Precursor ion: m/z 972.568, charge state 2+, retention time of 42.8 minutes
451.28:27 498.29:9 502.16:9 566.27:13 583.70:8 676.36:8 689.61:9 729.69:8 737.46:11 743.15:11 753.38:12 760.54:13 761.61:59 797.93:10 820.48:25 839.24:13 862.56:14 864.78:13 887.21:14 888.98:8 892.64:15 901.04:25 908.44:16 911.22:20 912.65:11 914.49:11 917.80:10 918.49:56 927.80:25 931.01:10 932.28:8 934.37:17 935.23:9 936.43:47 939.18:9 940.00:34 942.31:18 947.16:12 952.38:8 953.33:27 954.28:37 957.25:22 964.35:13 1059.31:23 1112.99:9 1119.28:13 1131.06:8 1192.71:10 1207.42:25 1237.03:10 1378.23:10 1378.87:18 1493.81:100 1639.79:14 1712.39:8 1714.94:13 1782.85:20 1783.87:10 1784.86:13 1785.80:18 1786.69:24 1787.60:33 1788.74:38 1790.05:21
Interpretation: [TMTpro]-K[TMTpro]SEVYYDK[TMTpro]
Est. probability: 98%
Other candidates: none found
Modified residues: a TMTpro tag on the N-terminus, a TMTpro tag on K1 and a TMTpro tag on K8 | Matched intensity: 24% | Backbone bonds with an ion: 5 of 7 | Protein: 11-beta-hydroxysteroid dehydrogenase 1 (Hsd11b1, P50172) | Position in protein: 253-260 | Observed mass: 1943.121 Da | Order not shown by the fragments: S2-E3
Peak labels: 451.28 y1, 566.27 y2, 737.46 b1, 892.64 y4, 936.43 b3-NH3, 953.33 b3, 1207.42 y7, 1378.87 b6, 1493.81 b7

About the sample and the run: The sample under study is from Mus musculus. Sample conditions: material: liver; mixed channels: liver from 8 mouse strains (129S1/SvImJ, A/J, C57BL/6J, CAST/EiJ, NOD/ShiLtJ, NZO/HlLtJ, PWK/PhJ, WSB/EiJ). The protease here was trypsin. Instrument: Orbitrap Eclipse (fragmentation by CID). The fragment scans are low resolution (about ±0.5 m/z).